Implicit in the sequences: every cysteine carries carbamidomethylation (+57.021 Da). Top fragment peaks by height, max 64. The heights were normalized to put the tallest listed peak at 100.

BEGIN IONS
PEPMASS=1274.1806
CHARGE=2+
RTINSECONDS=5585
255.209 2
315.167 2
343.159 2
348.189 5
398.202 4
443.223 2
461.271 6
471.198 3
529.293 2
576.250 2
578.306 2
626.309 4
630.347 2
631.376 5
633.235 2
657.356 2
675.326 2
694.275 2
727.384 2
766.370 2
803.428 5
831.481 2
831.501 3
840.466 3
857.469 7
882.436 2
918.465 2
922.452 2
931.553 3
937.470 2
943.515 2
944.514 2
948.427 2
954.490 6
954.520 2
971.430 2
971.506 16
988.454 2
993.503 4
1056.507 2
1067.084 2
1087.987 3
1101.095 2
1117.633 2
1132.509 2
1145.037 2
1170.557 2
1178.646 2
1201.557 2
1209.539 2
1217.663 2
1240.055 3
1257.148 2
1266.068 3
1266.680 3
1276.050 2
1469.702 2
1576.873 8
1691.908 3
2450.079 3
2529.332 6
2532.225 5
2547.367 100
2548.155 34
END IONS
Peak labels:
2547.367,parent
971.506,b(9)
1576.873,y(15)
857.469,b(8)
954.490,b(9)-NH3
461.271,y(4)
631.376,y(6)
348.189,y(3)
398.202,b(4)-H2O
831.501,y(8)
630.347,b(6)
315.167,b(3)
443.223,internal-TNLN
529.293,b(5)
943.515,a(9)
Likeliest peptide: NSITLTNLNPGTEYVVSIVALNSK
Conf.: 0.90
Modifications: none | Theoretical neutral mass: 2546.3592 Da | Mass error: -4.9 ppm | Intensity explained: 53% | Cleavages seen: 9 of 23 | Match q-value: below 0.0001 | From protein: Fibronectin (FN1, P07589) | Location: 1503-1526 | Protein's organism: Bos taurus | Measured neutral mass: 2546.347 Da | Residues whose order the peaks leave open: N1-I3, T4-L5, N7-L8, P10-V16, S17-I18, V19-A20, N22-K24

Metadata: Derived from Bos taurus. Digestion was done with trypsin. Source instrument: timsTOF Pro.